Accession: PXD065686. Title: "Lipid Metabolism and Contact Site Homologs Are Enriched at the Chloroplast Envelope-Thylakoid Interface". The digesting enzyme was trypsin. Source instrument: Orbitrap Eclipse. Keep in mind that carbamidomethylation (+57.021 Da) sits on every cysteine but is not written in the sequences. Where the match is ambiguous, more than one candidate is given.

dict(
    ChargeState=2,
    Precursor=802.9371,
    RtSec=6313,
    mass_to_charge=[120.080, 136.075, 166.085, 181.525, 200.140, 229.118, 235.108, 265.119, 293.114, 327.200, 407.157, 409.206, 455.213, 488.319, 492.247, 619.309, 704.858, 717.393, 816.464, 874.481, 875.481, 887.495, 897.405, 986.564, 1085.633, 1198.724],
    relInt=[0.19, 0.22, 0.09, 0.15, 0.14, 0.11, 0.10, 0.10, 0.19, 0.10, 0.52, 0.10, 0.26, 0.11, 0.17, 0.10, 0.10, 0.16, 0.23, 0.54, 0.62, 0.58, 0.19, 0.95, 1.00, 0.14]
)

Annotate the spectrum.
Y immonium 136.075
int(DI) 229.118
a2 265.119
b2 293.114
b3 407.157
y4 488.319
b5 619.309
y6 717.393
y7 816.464
y8 887.495
y9 986.564
y10 1085.633
y11 1198.724

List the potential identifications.
1. YENIVVAVNDILSR [99%]